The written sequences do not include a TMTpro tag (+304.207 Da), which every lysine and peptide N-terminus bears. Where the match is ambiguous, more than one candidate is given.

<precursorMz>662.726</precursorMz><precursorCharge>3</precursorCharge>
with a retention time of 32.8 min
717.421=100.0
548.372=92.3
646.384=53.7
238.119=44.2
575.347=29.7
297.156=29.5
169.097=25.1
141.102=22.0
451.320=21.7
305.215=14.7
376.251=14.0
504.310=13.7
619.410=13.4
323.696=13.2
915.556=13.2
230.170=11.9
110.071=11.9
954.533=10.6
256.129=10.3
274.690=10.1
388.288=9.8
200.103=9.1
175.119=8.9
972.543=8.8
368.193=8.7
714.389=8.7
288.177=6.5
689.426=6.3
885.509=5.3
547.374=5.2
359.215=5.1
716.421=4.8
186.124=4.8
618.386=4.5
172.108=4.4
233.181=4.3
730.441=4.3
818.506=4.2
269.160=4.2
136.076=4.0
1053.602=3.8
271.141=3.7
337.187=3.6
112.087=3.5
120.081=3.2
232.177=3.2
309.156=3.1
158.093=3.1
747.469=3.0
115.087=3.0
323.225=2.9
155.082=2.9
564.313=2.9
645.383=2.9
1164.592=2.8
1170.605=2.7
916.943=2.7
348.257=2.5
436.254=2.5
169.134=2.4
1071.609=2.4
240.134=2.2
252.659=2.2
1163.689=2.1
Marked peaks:
y1	451.320
y2	548.372
y2(2+)	274.690
y3	619.410
y4	747.469
y5	818.506
y6	915.556
b1	376.251
b2	504.310
b3	575.347
b4	646.384
b5	717.421
b7	885.509
b8	972.543
b9	1071.609
y4-NH3	730.441
b8-H2O	954.533
b9-H2O	1053.602
a1	348.257
a4	618.386
a5	689.426
internal-AP-CO	141.102
internal-AP	169.097
internal-QA-CO	172.108
internal-QA	200.103
internal-PAS-H2O	238.119
internal-AAP	240.134
internal-PAS	256.129
internal-QAA	271.141
internal-PAQ	297.156
internal-PAQA	368.193
intact tag	305.215
Peptide call: AQAAAPASVPAQAPK
Posterior probability: 0.99
Lower-ranked matches: nothing close
Chemical formula: C76[13C]14H150N20[15N]4O25; Share of listed intensity explained: 79%; Bonds covered: 13 of 14; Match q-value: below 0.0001; Taxon: Homo sapiens; Observed mass: 1985.156 Da

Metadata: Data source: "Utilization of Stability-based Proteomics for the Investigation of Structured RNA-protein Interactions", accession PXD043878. The biological material was derived from Homo sapiens. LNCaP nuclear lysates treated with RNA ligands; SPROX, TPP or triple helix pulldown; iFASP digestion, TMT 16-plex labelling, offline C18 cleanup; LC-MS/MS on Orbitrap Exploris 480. Experimental condition: strain: LNCaP; material: nuclear lysate. For digestion, trypsin was used. Fragmentation by HCD; spectra measured on Orbitrap Exploris 480.